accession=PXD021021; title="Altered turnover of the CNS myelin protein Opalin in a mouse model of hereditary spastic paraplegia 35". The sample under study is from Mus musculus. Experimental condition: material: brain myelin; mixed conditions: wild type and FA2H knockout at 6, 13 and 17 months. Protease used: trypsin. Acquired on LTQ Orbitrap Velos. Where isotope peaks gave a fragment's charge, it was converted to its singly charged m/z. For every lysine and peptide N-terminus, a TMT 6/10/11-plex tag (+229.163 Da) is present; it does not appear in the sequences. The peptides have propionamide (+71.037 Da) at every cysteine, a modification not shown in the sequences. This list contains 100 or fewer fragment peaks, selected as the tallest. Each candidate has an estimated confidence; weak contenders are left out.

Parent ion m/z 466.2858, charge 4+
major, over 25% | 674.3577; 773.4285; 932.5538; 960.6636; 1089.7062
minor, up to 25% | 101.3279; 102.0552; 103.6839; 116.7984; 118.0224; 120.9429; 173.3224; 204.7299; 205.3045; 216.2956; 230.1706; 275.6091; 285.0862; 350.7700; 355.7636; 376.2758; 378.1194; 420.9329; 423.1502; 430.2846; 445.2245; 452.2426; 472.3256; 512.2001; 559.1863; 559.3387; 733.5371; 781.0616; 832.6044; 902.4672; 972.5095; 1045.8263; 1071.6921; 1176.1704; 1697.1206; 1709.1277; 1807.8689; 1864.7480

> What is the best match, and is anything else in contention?
* LSEDVEQVKK 0.99

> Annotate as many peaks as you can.
376.2758: y1+
733.5371: y2+
832.6044: y3+
960.6636: y4+
1089.7062: y5+
430.2846: b2+
559.3387: b3+
674.3577: b4+
773.4285: b5+
902.4672: b6+
472.3256: y4-NH3++
1071.6921: y5-H2O+
102.0552: imm. E
230.1706: intact tag

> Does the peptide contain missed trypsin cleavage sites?
n = 1; after K9.